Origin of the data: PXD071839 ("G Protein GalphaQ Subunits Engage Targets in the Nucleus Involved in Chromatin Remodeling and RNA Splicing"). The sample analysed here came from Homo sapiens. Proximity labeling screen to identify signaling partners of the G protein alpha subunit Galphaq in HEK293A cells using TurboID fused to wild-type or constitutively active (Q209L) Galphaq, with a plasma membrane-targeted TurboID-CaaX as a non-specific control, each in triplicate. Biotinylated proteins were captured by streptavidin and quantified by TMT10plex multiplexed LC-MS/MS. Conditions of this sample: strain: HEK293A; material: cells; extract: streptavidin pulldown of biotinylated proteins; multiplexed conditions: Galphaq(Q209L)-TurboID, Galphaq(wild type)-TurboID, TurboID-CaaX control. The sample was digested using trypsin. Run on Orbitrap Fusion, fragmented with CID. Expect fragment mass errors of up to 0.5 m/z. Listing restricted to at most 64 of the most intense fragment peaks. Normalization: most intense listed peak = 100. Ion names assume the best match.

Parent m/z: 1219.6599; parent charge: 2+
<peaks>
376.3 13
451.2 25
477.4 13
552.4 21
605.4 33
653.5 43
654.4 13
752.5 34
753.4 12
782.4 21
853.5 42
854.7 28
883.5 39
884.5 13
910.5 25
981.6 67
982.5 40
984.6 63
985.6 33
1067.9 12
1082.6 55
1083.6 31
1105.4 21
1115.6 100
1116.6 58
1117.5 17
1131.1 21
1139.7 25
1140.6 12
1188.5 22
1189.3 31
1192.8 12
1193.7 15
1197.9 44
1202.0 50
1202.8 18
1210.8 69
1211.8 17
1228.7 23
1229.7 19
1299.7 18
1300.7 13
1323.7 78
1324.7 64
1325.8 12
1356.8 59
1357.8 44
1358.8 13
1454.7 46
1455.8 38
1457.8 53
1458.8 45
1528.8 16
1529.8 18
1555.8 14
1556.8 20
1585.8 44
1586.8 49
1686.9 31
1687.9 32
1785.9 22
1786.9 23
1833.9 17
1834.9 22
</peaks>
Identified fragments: 451.2 = y1, 552.4 = y2, 653.5 = y3, 782.4 = y4, 883.5 = y5, 984.6 = y6, 1115.6 = y7, 1228.7 = y8, 1299.7 = y9, 1356.8 = y10, 1457.8 = y11, 1528.8 = y12, 1585.8 = y13, 1686.9 = y14, 1833.9 = y15, 376.3 = b1, 477.4 = b2, 605.4 = b3, 752.5 = b4, 853.5 = b5, 910.5 = b6, 981.6 = b7, 1082.6 = b8, 1139.7 = b9, 1323.7 = b11, 1454.7 = b12, 1555.8 = b13, 1785.9 = b15, 1193.7 = b10-NH3, 1210.8 = precursor-H2O++, 654.4 = y3 M+1, 753.4 = b4 M+1, 854.7 = b5 M+1, 884.5 = y5 M+1, 982.5 = b7 M+1, 985.6 = y6 M+1, 1083.6 = b8 M+1, 1116.6 = y7 M+1, 1140.6 = b9 M+1, 1229.7 = y8 M+1, 1300.7 = y9 M+1, 1324.7 = b11 M+1, 1357.8 = y10 M+1, 1455.8 = b12 M+1, 1458.8 = y11 M+1, 1529.8 = y12 M+1, 1586.8 = y13 M+1, 1687.9 = y14 M+1, 1786.9 = b15 M+1, 1834.9 = y15 M+1
Best candidate: (+304.21)-ATQFTGATGAIMTTETTK(+304.21)
Confidence in the match: 99%
Mods: a TMTpro tag on the N-terminus and a TMTpro tag on K18 | Precursor mass error: +1.3 ppm | Intensity explained: 85% | Bond coverage: 17 of 17 | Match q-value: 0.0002 | Protein: Desmoglein-2 (DSG2, Q14126) | Location: 729-746 | Precursor neutral mass: 2437.305 Da